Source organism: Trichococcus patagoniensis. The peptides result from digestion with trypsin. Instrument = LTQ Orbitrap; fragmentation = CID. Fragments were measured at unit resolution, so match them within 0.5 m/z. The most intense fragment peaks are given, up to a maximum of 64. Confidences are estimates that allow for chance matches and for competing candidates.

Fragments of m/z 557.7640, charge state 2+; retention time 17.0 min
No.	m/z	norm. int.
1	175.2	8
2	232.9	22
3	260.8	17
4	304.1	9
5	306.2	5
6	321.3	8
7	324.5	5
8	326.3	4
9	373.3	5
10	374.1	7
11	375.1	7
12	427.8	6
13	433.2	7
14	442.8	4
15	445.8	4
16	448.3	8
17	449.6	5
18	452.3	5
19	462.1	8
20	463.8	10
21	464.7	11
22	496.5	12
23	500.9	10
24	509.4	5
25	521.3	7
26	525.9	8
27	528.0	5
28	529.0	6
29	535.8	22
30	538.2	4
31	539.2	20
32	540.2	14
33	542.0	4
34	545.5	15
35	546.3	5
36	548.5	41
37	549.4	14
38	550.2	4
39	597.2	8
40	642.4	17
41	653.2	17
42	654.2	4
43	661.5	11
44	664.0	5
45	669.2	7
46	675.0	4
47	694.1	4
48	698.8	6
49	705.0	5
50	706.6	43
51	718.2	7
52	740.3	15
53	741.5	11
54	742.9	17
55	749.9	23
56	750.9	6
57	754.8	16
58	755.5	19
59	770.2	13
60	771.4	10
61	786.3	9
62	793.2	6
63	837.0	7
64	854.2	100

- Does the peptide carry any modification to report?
  Nope.

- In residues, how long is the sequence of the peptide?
  Its length is 9 residues.

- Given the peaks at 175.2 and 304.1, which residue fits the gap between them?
  The difference is 128.9, which corresponds to glutamate (E), residue mass 129.0.

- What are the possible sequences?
  FINSGYEER (confidence 0.99)

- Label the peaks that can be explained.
  - 175.2: y1
- 232.9: a2
- 260.8: b2
- 304.1: y2
- 433.2: y3
- 462.1: b4
- 548.5: p-H2O^2
- 653.2: y5
- 654.2: y5+i
- 740.3: y6
- 793.2: b7-H2O
- 854.2: y7

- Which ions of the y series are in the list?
  y1, y2, y3, y5, y6 and y7.